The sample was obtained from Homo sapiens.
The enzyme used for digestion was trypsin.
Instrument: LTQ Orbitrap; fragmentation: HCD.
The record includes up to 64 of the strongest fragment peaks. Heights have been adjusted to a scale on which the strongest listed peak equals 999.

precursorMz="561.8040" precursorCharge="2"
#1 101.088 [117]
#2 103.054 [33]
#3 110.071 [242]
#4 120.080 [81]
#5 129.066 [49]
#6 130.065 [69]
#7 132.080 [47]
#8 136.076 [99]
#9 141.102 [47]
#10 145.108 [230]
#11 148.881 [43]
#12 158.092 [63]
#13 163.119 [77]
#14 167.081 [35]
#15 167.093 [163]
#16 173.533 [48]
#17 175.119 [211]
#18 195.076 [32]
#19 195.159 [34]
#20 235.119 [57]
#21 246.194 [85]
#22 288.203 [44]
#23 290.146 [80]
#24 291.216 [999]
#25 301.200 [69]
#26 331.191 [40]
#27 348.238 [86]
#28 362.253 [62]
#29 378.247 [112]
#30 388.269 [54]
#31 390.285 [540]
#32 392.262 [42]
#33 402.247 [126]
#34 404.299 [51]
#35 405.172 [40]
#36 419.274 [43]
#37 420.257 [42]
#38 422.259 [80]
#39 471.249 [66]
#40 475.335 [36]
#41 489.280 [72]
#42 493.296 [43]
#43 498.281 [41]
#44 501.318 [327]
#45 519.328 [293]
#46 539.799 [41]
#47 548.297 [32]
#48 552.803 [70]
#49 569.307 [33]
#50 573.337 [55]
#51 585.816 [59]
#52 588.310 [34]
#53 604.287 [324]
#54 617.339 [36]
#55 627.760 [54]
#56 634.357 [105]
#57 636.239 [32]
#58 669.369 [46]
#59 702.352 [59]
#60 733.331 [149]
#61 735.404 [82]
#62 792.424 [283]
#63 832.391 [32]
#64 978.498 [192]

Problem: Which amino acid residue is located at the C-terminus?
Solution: Lysine (K).

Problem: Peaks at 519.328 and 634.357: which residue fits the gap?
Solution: Observed 115.029, residue mass 115.027, matched to aspartate (D).

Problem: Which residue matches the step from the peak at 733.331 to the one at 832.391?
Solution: The observed gap, 99.060, agrees with the residue mass of valine (V), 99.068.

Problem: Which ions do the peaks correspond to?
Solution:
| m/z | ion |
|---|---|
| 145.108 | tag ion |
| 291.216 | y1 |
| 331.191 | b1 |
| 390.285 | y2 |
| 471.249 | b3-H2O |
| 501.318 | y3-H2O |
| 519.328 | y3 |
| 552.803 | prec-H2O(2+) |
| 604.287 | b4 |
| 634.357 | y4 |
| 733.331 | b5 |
| 735.404 | y5 |
| 792.424 | y6 |
| 832.391 | b6 |

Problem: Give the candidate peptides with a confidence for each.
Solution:
  [iTRAQ4plex]-WGTDEVK[iTRAQ4plex] | firm, 99%